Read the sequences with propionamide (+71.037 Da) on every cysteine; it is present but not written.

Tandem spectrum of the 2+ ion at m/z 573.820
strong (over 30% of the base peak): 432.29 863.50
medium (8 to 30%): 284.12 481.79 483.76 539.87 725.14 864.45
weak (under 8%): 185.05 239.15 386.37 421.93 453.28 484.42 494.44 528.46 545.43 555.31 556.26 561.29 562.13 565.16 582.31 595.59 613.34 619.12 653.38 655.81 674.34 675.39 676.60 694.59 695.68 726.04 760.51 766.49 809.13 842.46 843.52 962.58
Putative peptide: ALVPLAEMFR (0.99)
PTMs: none
Chemical formula: C53H87N13O13S
Intensity explained: 65%
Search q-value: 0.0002
Measured neutral mass: 1145.625 Da
Order taken from the database: A1-L2, M8-R10
Peak labels: {"863.50": "y7", "432.29": "y7²⁺", "481.79": "y8²⁺", "284.12": "b3", "864.45": "y7 isotope", "185.05": "b2", "962.58": "y8", "653.38": "y5", "582.31": "y4", "766.49": "y6", "494.44": "b5", "453.28": "y3"}

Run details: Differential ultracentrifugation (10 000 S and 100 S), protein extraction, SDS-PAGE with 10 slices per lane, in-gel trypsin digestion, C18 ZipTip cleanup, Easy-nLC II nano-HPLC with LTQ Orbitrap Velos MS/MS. Sample conditions: run type: fraction series; organism: Methanosaeta and Candidatus Velamenicoccus archaeovorus (enrichment culture); material: cells; medium: methanogenic medium with limonene as carbon source; extract: 10 000 S pellet (10kS cells); fraction: gel slice 02. Digestion of the proteins employed trypsin. These are CID spectra acquired on LTQ Orbitrap Velos. Expect fragment mass errors of up to 0.5 m/z.